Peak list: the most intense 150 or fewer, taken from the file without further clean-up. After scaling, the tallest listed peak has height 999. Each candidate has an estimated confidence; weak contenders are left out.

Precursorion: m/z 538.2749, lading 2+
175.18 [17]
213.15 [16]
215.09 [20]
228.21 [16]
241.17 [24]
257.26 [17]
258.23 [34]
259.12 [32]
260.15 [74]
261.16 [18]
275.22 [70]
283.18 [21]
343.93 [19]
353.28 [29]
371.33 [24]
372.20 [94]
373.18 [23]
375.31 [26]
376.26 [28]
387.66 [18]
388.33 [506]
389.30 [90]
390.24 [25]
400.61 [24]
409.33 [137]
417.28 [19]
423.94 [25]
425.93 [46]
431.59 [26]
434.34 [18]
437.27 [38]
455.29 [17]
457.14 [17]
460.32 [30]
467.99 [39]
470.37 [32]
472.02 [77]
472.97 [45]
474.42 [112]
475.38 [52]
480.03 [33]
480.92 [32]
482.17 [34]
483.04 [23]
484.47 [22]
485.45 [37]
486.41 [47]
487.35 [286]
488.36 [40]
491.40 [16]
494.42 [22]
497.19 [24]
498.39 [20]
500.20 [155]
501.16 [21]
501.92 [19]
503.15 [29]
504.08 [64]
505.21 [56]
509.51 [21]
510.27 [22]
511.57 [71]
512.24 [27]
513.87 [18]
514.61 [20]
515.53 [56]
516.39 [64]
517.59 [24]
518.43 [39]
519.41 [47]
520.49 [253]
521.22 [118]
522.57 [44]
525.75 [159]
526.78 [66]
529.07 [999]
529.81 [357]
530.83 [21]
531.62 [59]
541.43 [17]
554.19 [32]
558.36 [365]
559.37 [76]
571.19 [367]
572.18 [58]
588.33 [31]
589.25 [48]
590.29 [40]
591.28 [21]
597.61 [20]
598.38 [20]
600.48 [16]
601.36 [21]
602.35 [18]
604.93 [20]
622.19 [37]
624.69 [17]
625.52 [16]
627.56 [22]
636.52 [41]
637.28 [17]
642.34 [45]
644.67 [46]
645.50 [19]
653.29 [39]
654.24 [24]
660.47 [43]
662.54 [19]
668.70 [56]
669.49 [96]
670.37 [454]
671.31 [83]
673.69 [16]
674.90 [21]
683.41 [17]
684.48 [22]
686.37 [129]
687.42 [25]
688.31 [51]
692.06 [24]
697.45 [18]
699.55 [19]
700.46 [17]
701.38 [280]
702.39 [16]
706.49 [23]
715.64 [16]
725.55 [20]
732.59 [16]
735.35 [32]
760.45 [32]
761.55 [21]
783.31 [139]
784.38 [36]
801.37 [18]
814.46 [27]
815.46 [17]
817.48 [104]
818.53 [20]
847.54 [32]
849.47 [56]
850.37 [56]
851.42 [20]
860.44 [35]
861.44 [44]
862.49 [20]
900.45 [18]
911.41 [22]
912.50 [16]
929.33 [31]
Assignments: 275.22 = y2 +QK | 388.33 = y3 +L | 487.35 = y4 +V | 558.36 = y5 +A | 686.37 = y6 +Q | 817.48 = y7 +M | 409.33 = y7^2 | 589.25 = b5 | 688.31 = b6 +V | 669.49 = y6-NH3 | 241.17 = b2-H2O | 372.20 = b3-H2O | 500.20 = b4-H2O | 571.19 = b5-H2O | 670.37 = b6-H2O | 783.31 = b7-H2O | 911.41 = b8-H2O | 529.07 = precursor-H2O^2 | 373.18 = b3-H2O iso1 | 389.30 = y3 iso1 | 488.36 = y4 iso1 | 559.37 = y5 iso1 | 687.42 = y6 iso1 | 818.53 = y7 iso1
Candidate sequences:
1. EEMQAVLQK (99%)
Calculated mass: 1074.5379 Da; Precursor mass error: -2.5 ppm; Cleavages seen: 6 of 8; Precursor neutral mass: 1074.535 Da; Residues the ladder does not order: Q8-K9

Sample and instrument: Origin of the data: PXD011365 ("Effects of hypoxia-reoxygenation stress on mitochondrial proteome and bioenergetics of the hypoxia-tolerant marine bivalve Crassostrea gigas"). organism=Magallana gigas. enzyme=trypsin. Fragments were measured at unit resolution, so match them within 0.5 m/z.